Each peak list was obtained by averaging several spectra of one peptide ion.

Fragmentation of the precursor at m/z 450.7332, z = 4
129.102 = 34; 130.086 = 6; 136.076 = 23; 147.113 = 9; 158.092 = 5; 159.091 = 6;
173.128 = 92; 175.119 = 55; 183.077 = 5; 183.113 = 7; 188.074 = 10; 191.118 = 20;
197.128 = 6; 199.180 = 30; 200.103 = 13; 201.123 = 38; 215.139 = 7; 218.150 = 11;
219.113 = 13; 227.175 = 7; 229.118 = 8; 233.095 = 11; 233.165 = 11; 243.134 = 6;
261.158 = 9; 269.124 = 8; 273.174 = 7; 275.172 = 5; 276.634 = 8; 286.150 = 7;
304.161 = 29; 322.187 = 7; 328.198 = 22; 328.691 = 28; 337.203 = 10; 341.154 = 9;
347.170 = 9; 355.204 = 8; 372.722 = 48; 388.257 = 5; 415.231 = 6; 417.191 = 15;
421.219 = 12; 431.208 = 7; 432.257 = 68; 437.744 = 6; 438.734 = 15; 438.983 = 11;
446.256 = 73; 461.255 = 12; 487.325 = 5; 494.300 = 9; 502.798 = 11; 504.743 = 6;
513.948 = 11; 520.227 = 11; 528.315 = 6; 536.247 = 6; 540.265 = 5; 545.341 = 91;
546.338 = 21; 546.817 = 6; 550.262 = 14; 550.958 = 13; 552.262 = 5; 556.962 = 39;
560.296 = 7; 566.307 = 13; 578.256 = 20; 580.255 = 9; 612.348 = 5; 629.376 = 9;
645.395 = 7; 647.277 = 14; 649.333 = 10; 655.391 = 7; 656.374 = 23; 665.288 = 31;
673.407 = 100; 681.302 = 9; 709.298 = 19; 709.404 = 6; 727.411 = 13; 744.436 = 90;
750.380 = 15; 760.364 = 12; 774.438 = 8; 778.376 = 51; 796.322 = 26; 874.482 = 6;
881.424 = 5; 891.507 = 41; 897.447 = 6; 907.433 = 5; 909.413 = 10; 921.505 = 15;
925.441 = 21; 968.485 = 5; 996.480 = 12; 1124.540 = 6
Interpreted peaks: 136.076 = Y immonium, 158.092 = y1-NH3, 173.128 = int SL-CO, 175.119 = y1, 183.113 = int SL-H2O, 191.118 = int FA-CO, 200.103 = int AQ, 201.123 = int SL, 219.113 = int FA, 233.095 = a2, 233.165 = int LF-CO, 261.158 = int LF, 273.174 = y4^2+, 286.150 = y2-H2O, 304.161 = y2, 328.198 = y5-H2O^2+, 328.691 = y5-NH3^2+, 337.203 = y5^2+, 347.170 = int FAQ, 372.722 = y6^2+, 415.231 = y3-NH3, 417.191 = b3, 432.257 = y3, 437.744 = y7-NH3^2+, 446.256 = y7^2+, 502.798 = y8^2+, 513.948 = y12^3+, 520.227 = b8-NH3^2+, 528.315 = y4-NH3, 536.247 = int RYES, 545.341 = y4, 546.338 = y4 isotope, 552.262 = a4, 556.962 = y13^3+, 578.256 = int ERYE, 580.255 = b4, 655.391 = y5-H2O, 656.374 = y5-NH3, 681.302 = a5, 709.298 = b5, 727.411 = y6-NH3, 744.436 = y6, 796.322 = b6, 874.482 = y7-NH3, 881.424 = a7, 891.507 = y7, 909.413 = b7
Best match: MERYESLFAQLKER
Confidence in the match: almost certain
Alternatives: none in contention
Molecular formula: C79H126N22O24S
Explained intensity: 62%
Cleavages seen: 13 of 13
Order taken from the database: none

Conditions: The sample was prepared from Escherichia coli. Frag. method: HCD.